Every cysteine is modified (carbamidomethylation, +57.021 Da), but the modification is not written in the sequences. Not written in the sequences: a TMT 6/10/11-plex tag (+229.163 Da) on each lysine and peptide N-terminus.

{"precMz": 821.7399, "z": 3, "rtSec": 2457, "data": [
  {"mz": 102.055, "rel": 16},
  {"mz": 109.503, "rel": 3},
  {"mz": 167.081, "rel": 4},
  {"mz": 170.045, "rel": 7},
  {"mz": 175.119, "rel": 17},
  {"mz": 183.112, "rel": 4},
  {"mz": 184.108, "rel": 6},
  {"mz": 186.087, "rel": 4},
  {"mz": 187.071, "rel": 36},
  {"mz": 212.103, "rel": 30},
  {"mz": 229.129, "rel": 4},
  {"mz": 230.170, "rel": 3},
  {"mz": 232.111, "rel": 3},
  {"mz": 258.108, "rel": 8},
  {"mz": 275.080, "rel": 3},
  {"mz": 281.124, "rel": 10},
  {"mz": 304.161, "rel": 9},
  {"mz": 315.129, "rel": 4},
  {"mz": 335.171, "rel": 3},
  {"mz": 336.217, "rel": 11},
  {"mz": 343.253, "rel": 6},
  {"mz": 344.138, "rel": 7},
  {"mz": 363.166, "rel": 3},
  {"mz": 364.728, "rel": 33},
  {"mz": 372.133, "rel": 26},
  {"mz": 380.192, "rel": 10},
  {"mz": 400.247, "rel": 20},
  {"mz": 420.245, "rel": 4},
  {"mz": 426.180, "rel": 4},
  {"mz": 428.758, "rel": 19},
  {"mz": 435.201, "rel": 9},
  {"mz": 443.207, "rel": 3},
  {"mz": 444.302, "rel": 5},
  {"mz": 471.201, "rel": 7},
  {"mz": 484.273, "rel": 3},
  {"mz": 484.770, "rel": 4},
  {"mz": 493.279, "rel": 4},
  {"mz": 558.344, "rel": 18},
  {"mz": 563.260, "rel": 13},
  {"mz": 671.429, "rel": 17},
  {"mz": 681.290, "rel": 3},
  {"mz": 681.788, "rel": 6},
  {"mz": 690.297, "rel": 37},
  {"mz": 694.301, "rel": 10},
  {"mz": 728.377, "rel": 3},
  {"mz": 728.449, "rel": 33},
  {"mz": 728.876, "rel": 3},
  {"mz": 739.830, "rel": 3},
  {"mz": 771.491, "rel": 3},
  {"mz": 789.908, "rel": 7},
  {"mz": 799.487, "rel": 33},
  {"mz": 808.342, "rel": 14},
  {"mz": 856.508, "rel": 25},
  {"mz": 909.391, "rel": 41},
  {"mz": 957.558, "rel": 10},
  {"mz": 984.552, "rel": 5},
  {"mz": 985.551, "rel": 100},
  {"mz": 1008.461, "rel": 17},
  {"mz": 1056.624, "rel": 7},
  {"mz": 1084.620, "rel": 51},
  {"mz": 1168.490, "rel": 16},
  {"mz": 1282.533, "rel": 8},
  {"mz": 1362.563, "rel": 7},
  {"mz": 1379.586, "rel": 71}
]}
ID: LTNLGAGEVPNCVTNMQMER
Confidence: high, 99%
Chemical formula: C98[13C]4H172N29[15N]O34S3; Precursor mass error: +2.4 ppm; Matched intensity: 80%; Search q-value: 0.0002; Species: Oceanidesulfovibrio marinus; Observed mass: 2462.198 Da; Order not fixed by the main ion series: none
Ions assigned: y1 175.12; y2 304.16; y3 435.20; y4 563.26; y5 694.30; y6 808.34; y7 909.39; y8 1008.46; y9 1168.49; y10 1282.53; y11 1379.59; y11 2+ 690.30; y12 2+ 739.83; b1 343.25; b2 444.30; b3 558.34; b4 671.43; b5 728.45; b6 799.49; b7 856.51; b8 985.55; b9 1084.62; y11-NH3 1362.56; y11-H2O 2+ 681.29; y11-NH3 2+ 681.79; a6 771.49; a8 957.56; a9 1056.62; int(PN-CO) 184.11; int(GAG) 186.09; int(GE) 187.07; int(PN) 212.10; int(AGE) 258.11; int(NC) 275.08; int(GAGE) 315.13; int(PNC) 372.13; int(VPNC) 471.20; immonium E 102.06; tag ion 230.17

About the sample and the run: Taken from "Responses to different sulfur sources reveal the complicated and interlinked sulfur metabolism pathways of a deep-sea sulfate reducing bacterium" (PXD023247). Sampled organism(s): Oceanidesulfovibrio marinus. Sample conditions: run type: fraction series; strain: CS1; material: cells. Digestion of the proteins employed trypsin. Acquisition: HCD on Q Exactive Plus.